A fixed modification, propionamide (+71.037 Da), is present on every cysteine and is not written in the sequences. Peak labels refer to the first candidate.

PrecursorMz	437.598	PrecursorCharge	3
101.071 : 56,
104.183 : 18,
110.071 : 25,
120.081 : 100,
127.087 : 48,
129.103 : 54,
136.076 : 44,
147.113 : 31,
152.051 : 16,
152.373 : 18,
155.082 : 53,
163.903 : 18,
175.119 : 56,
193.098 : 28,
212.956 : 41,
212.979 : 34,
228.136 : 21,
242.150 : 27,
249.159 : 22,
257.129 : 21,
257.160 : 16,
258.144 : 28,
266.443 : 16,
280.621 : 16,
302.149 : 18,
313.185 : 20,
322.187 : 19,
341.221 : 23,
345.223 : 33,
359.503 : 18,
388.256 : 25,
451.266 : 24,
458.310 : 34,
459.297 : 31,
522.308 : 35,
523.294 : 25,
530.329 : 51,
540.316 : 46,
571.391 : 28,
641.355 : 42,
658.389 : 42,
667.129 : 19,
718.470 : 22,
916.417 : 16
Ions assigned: a1 101.071, y1-H2O 129.103, y5 530.329, b5 540.316, y6 658.389, y6-NH3 641.355, b5-H2O 522.308, y4 459.297, y1 147.113, y2-NH3 258.144, b2 242.150, b5-NH3 523.294, y3 388.256, b4-H2O 451.266, b3 341.221, internal QAL 313.185, y5-NH3²⁺ 257.160
Best match: QLVQALQAALQK 99%
Chemical formula: C58H103N17O17 | Calculated monoisotopic mass: 1309.7718 Da | Bond coverage: 8 of 11 | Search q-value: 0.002 | From protein: Golgin A3 (GOLGA3, A0AAA9SFD3) | Protein positions: 1161-1172 | Species: Bos taurus | Precursor neutral mass: 1309.772 Da | Order not shown by the fragments: Q1-L2, Q4-A5, L10-Q11
Probable second peptide in the scan: GPFLLGIR, 2+, precursor 436.77. Ions: b2 155.082, y1 175.119, b3 302.149, y3 345.223, y4 458.310, y5 571.391

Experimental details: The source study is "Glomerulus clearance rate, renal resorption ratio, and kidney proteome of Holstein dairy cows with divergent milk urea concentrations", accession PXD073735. The sample derives from Bos taurus. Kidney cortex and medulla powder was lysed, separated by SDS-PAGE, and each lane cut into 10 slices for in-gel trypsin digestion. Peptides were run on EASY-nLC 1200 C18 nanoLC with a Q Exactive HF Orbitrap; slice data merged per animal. Enzyme used for proteolysis: trypsin. Acquisition was done on Q Exactive HF.